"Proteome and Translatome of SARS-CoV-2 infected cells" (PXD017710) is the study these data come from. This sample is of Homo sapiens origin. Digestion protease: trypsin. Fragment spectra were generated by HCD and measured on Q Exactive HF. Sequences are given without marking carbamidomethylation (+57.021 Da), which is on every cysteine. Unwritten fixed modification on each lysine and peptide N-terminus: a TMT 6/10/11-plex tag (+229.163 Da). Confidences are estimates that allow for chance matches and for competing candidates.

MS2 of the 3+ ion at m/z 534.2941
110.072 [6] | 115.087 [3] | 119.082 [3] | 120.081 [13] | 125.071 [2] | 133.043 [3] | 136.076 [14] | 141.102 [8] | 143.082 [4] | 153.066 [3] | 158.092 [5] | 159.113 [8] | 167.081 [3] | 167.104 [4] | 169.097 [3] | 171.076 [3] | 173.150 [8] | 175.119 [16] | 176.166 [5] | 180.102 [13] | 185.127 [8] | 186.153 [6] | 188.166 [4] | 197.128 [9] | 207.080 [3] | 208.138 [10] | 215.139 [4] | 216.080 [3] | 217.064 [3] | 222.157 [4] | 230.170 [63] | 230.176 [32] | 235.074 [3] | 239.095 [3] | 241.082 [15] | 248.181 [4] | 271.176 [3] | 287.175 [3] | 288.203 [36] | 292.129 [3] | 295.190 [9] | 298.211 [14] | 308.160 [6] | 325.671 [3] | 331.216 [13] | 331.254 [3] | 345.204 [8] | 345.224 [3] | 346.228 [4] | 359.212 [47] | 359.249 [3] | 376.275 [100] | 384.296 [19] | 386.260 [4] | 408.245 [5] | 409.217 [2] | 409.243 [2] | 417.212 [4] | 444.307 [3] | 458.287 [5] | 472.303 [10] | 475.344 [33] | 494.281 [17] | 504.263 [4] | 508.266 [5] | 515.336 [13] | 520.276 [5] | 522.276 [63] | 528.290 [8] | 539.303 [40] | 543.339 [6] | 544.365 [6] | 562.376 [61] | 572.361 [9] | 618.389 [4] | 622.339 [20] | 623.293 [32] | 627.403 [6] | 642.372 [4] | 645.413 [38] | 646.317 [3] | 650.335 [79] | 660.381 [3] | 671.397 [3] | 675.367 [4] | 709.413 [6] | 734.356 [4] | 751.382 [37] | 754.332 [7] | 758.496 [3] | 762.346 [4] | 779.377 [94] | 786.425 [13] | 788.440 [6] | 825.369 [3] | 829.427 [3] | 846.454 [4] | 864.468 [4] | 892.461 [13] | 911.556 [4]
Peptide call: EYQELM(ox)SVK [almost certain]
Elemental formula: C65[13C]8H119N13[15N]2O22S; Precursor error: +1.3 ppm; Explained intensity: 58%; Backbone bonds with an ion: 8 of 8; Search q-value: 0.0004; Order not shown by the fragments: none
Ion assignments: 376.275 y1 | 475.344 y2 | 562.376 y3 | 709.413 y4 | 359.212 b1 | 522.276 b2 | 650.335 b3 | 779.377 b4 | 892.461 b5 | 359.249 y1-NH3 | 544.365 y3-H2O | 645.413 y4-CH4SO | 758.496 y5-CH4SO | 504.263 b2-H2O | 762.346 b4-NH3 | 331.216 a1 | 494.281 a2 | 622.339 a3 | 751.382 a4 | 864.468 a5 | 528.290 prec-H2O+++ | 207.080 int(M(ox)S-CO) | 217.064 int(M(ox)S-H2O) | 235.074 int(M(ox)S) | 292.129 int(YQ) | 136.076 imm Y | 230.170 cleaved tag